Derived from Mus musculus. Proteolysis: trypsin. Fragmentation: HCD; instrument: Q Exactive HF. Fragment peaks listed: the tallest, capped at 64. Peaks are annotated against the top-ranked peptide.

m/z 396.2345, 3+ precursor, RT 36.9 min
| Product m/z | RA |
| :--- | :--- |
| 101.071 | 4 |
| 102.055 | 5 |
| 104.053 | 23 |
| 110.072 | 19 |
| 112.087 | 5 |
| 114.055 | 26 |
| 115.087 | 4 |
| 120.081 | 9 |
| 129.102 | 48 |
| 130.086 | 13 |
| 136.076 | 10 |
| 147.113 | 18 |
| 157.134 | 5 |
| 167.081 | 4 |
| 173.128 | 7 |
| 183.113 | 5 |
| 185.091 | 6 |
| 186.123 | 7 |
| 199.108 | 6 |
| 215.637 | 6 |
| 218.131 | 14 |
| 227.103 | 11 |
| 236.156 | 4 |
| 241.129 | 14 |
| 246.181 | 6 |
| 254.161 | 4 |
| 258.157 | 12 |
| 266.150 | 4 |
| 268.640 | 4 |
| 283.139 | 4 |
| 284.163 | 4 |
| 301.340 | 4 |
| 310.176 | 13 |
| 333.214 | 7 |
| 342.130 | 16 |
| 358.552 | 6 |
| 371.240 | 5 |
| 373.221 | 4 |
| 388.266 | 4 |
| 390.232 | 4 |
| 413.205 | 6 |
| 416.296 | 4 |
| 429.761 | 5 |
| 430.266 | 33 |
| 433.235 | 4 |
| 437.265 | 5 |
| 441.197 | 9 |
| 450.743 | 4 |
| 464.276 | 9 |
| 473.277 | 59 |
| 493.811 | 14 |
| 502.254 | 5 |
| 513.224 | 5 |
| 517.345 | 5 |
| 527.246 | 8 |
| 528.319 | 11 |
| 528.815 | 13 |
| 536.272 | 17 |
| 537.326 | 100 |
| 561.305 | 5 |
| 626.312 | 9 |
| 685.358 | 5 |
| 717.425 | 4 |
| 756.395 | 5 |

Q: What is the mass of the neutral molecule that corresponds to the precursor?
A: It is 1185.682 Da, since (m/z − 1.00728) × 3 gives that value.

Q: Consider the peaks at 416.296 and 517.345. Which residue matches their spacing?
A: Taking the difference yields 101.049, in agreement with threonine (T), residue mass 101.048.

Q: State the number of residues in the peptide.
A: A total of 10 residues.

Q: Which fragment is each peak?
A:
| m/z | ion |
|---|---|
| 147.113 | y1 +K |
| 416.296 | y3 +LR |
| 517.345 | y4 +T |
| 717.425 | y6 +EA |
| 437.265 | y7 2+ +R |
| 493.811 | y8 2+ +L |
| 537.326 | y9 2+ +S |
| 358.552 | y9 3+ |
| 114.055 | b1 +(+42.01)-A |
| 129.102 | y1-H2O |
| 130.086 | y1-NH3 |
| 528.319 | y9-H2O 2+ |
| 528.815 | y9-NH3 2+ |
| 390.232 | precursor-H2O 3+ |
| 371.240 | int. TLR |
| 102.055 | E immonium |
| 112.087 | R-NH3 immonium |

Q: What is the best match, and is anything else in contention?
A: (+42.01)-ASLREATLRK
Estimated probability: 99%
Probable co-eluting peptide: GKPEDVMPSVK, charge 3, m/z 396.21; its peaks: b2 186.123, y2 246.181, y3 333.214, y4 430.266, b5 527.246, y5 561.305, b6 626.312